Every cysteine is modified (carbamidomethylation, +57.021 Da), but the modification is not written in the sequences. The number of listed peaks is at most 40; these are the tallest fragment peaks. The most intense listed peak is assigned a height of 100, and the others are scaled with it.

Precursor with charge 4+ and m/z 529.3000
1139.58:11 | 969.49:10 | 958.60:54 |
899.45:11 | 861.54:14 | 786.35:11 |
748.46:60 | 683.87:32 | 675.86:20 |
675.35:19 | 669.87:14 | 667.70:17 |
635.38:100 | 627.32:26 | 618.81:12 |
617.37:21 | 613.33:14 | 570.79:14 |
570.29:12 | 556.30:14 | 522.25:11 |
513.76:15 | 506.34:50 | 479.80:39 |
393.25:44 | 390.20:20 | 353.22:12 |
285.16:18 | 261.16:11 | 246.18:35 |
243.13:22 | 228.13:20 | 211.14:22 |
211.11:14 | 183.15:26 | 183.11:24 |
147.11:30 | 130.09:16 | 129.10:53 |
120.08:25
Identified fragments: 147.11 is y1 +K, 246.18 is y2 +V, 393.25 is y3 +F, 506.34 is y4 +L, 635.38 is y5 +E, 748.46 is y6 +I, 861.54 is y7 +L, 958.60 is y8 +P, 479.80 is y8 2+, 667.70 is y17 3+, 228.13 is b2 +LN, 285.16 is b3 +G, 899.45 is b8, 627.32 is b11 2+ +KEP, 683.87 is b12 2+ +L, 129.10 is y1-H2O, 130.09 is y1-NH3, 617.37 is y5-H2O, 211.11 is b2-NH3, 618.81 is b11-NH3 2+, 675.35 is b12-NH3 2+, 183.15 is internal PL-CO, 211.14 is internal PL, 243.13 is internal IE, 261.16 is internal LF, 390.20 is internal ELF, 120.08 is F immonium, 675.86 is b12-NH3 2+ isotope
Proposed sequence: LNGLKEEDKEPLIELFVK
Chance of being right: 99%
Modifications: none
Chemical formula: C97H160N22O30
Calculated mass: 2113.1671 Da
Precursor error: +1.8 ppm
Share of listed intensity explained: 84%
From protein: Chloride intracellular channel protein 4 (CLIC4, Q9Y696)
Neutral mass: 2113.171 Da

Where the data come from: The sample material stems from Homo sapiens. Fragmentation: HCD.